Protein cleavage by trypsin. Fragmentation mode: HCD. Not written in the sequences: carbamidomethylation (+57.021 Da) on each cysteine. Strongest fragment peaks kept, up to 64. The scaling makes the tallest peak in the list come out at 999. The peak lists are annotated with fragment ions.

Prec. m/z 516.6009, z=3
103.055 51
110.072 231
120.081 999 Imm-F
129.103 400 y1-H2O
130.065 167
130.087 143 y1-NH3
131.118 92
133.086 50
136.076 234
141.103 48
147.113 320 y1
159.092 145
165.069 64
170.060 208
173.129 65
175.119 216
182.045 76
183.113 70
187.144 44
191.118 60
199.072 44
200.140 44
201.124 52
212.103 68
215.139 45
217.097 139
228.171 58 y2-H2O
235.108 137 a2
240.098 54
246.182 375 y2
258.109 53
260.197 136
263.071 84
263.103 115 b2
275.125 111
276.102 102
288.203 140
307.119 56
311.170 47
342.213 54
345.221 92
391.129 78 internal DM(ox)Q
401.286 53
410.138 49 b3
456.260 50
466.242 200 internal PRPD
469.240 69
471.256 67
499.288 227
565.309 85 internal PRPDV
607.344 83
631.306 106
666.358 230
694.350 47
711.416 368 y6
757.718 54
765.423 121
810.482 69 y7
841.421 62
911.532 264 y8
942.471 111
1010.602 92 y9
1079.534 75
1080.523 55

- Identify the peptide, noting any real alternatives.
  1. FDM(ox)QVTVPRPDVK, 0.99

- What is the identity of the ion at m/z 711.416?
  m/z 711.416 represents y6, namely the last 6 residues (PRPDVK), charge 1+.